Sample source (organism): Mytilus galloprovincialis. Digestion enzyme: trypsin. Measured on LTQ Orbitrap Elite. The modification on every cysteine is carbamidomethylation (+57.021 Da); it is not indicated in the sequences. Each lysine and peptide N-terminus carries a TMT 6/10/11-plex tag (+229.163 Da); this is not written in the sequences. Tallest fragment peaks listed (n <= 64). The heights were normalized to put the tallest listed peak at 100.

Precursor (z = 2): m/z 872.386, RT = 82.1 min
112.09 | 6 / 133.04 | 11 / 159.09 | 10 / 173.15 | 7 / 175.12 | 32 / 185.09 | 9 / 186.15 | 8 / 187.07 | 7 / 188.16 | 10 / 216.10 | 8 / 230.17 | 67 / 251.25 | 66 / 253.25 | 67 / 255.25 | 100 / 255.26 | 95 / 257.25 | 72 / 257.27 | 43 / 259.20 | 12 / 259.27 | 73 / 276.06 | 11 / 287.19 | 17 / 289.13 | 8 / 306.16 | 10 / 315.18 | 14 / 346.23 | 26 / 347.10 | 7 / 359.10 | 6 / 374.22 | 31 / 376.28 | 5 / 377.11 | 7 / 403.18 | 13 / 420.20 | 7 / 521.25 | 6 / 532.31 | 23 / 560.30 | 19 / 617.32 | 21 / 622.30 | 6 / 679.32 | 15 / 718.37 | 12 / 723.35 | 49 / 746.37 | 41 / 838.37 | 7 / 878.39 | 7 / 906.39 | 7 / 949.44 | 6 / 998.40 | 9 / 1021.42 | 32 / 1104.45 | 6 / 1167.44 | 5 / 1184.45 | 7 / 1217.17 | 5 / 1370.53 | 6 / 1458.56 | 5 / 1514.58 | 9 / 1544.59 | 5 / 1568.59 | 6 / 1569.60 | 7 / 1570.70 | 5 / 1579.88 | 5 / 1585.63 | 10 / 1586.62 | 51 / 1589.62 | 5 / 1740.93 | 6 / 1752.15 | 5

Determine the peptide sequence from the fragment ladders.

The precursor has m/z 872.386 and charge 2+, which gives a neutral mass of 1742.757 Da.

The y series is read from the C-terminus and starts from water plus a proton (19.018):
y1 175.12: +156.10 = R
y2 306.16: +131.04 = M
y3 420.20: +114.04 = N
y4 521.25: +101.05 = T
y5 622.30: +101.05 = T
y6 723.35: +101.05 = T
y7 838.37: +115.02 = D
y8 998.40: +160.03 = C(+57.02)
y10 1184.45: +186.05 = possibly A + D, or E + G (order not shown)
Last y ion to whole peptide (MH+): 559.31 = a gap, not read here

The b ladder begins at 1.007 (a proton) and is read from the N-terminus:
b1 287.19: +286.18 = G with the terminal +229.16
b2 374.22: +87.03 = S
b3 560.30: +186.08 = W
b4 617.32: +57.02 = G
b5 746.37: +129.05 = E
b6 906.39: +160.02 = C(+57.02)
b7 1021.42: +115.03 = D

The match is GSWGECDTTTNMR (calculated mass 1742.756 Da).

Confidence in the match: 0.99
Annotation: y1 at 175.12; y2 at 306.16; y3 at 420.20; y4 at 521.25; y5 at 622.30; y6 at 723.35; y7 at 838.37; y8 at 998.40; y10 at 1184.45; b1 at 287.19; b2 at 374.22; b3 at 560.30; b4 at 617.32; b5 at 746.37; b6 at 906.39; b7 at 1021.42; y2-NH3 at 289.13; y3-NH3 at 403.18; y10-NH3 at 1167.44; a1 at 259.20; a2 at 346.23; a3 at 532.31; a5 at 718.37; a6 at 878.39; internal-GEC at 347.10; internal-CDT-H2O at 359.10; internal-CDT at 377.11; immonium R-NH3 at 112.09; immonium C(cam) at 133.04; immonium W at 159.09; cleaved tag at 230.17